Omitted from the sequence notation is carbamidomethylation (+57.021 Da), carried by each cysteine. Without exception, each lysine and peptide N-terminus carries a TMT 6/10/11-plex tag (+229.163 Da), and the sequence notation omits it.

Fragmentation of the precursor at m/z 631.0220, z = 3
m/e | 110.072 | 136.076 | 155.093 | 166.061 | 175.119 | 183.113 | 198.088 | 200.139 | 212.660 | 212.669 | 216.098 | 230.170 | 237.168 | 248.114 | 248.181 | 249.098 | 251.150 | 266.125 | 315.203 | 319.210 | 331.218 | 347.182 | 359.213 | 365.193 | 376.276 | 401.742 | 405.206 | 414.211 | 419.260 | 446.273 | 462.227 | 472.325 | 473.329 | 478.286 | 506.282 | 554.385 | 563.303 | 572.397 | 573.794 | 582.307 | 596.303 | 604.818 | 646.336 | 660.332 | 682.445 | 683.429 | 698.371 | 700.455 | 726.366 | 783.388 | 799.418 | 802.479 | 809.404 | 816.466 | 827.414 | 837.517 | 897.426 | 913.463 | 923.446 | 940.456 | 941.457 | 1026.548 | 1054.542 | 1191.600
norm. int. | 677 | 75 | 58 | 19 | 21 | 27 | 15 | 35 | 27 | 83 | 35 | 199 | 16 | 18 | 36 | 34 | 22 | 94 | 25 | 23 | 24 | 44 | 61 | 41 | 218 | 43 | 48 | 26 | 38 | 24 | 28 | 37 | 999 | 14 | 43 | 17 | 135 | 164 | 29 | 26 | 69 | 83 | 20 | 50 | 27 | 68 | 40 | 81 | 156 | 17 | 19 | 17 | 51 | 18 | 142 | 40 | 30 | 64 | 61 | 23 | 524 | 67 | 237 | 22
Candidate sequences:
- EFGYTNIHQVPK | 0.99
Modified residues: only the fixed ones
Monoisotopic mass: 1890.0405 Da
Mass error: +1.9 ppm
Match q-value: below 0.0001
From protein: Large ribosomal subunit protein uL5 (rplE, Q31L19)
Location: 18-29
Protein's organism: Synechococcus elongatus
Order taken from the database: none
What each peak is: 473.329 = y2+, 110.072 = immonium H, 941.457 = b6+, 1054.542 = b7+, 376.276 = y1+, 230.170 = tag ion, 572.397 = y3+, 726.366 = b4+, 827.414 = b5+, 563.303 = b3+, 266.125 = internal HQ, 700.455 = y4+, 136.076 = immonium Y, 596.303 = b8++, 683.429 = y4-NH3+, 1026.548 = a7+, 913.463 = a6+, 923.446 = b6-H2O+, 359.213 = b1+, 809.404 = b5-H2O+, 660.332 = b9++, 506.282 = b2+, 365.193 = internal NIH, 837.517 = y5+, 698.371 = a4+, 419.260 = y5++, 216.098 = internal TN, 682.445 = y4-H2O+, 331.218 = a1+, 1191.600 = b8+, 251.150 = internal IH, 799.418 = a5+, 554.385 = y3-H2O+, 237.168 = y2++, 198.088 = internal TN-H2O, 478.286 = a2+

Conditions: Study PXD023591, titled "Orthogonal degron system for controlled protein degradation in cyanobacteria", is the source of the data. The specimen is from Synechococcus elongatus PCC 7942 = FACHB-805. The sample: strain: PCC 7942; method: TMT labelling, nanoLC-MS/MS Q Exactive HF-X, HCD DDA; mixed conditions: uninduced, 2 h induced, 4 h induced degron system (3 replicates each). The proteins underwent trypsin digestion.